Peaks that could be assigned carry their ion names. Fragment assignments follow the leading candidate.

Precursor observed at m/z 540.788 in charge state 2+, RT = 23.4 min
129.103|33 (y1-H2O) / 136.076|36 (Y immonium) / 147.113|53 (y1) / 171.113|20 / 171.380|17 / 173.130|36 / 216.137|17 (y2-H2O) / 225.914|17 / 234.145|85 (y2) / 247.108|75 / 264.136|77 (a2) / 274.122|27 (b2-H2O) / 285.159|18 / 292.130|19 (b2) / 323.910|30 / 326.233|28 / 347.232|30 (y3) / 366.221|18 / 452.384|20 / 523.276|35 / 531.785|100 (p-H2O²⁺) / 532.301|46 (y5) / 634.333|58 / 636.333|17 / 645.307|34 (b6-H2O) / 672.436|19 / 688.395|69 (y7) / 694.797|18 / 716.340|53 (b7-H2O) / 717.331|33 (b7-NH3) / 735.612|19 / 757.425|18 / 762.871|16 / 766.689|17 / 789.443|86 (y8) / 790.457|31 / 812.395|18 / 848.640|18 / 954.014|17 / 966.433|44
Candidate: QYTGVNAISK (prob. 0.99)
Formula: C47H77N13O16 | Theoretical neutral mass: 1079.5611 Da | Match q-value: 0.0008 | Protein's organism: Mus musculus

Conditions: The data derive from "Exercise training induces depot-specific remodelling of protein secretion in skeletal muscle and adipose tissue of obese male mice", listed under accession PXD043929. The biological source of the sample is Mus musculus. Sample details: material: visceral (epididymal) adipose tissue explant secretome; treatment: exercise training; health: obese; medium: EX-CELL 325 PF CHO serum-free medium. The proteins were cleaved with trypsin.